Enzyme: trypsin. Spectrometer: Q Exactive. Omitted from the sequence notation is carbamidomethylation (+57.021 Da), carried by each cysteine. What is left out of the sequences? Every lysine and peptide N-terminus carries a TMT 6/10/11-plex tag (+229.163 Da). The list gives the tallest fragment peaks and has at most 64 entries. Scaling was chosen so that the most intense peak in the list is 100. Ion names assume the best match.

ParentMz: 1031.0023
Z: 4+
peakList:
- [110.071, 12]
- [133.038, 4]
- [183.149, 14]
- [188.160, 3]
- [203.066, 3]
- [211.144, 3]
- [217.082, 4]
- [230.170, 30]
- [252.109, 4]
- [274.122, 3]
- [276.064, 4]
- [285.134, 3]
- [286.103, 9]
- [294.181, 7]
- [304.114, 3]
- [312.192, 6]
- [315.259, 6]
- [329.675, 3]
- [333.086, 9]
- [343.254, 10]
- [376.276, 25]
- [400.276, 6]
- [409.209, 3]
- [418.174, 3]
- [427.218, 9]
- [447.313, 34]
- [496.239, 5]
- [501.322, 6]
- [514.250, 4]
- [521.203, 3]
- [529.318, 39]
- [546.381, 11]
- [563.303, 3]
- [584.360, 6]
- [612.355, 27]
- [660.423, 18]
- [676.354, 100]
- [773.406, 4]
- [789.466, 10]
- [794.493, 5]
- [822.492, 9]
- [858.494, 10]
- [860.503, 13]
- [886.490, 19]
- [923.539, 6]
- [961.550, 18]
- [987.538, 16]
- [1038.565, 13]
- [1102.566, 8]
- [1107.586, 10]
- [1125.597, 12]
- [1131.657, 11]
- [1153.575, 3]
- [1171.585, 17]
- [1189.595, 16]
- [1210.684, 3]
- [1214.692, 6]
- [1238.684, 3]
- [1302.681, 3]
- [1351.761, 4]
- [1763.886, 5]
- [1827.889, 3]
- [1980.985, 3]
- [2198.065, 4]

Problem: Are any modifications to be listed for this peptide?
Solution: The answer is yes: oxidation on M4 and oxidation on M24.

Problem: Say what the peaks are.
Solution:
676.354 → b4
529.318 → b3
447.313 → y2
230.170 → whole tag
612.355 → b4-CH4SO
376.276 → y1
886.490 → b6
961.550 → y7
660.423 → y4
1171.585 → b9-H2O
1189.595 → b9
987.538 → b7
183.149 → internal PL-CO
860.503 → y6
1038.565 → b8-CH4SO
1125.597 → b9-CH4SO
110.071 → immonium H
546.381 → y3
1131.657 → y9
789.466 → y5
343.254 → b1
858.494 → a6
822.492 → b6-CH4SO
427.218 → internal PLTD
333.086 → internal CDG
286.103 → internal TDS-H2O
1102.566 → b8
294.181 → internal PLT-H2O
923.539 → b7-CH4SO
1214.692 → y10-CH4SO
312.192 → internal PLT
315.259 → a1
400.276 → b2
501.322 → a3
252.109 → internal HN
514.250 → internal PLTDS
217.082 → internal TD
276.064 → internal CD
1351.761 → y11-CH4SO
773.406 → b5
1238.684 → b10-CH4SO
304.114 → internal TDS
1302.681 → b10
285.134 → internal FH
211.144 → internal PL
274.122 → internal LC
1980.985 → y16-CH4SO
203.066 → internal DS

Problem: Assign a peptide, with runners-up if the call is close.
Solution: IGEM(ox)PLTDSILCDGLTDAFHNCHM(ox)GITAENVAK (confidence 99%)

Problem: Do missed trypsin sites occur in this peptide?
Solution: No missed cleavages.

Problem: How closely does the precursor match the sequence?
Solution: The calculated m/z comes out at 1031.0018, for an error of +0.5 ppm.

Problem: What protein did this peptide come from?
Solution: Acetyl-CoA acetyltransferase, cytosolic (ACAT2, Q9BWD1), residues 137 to 169.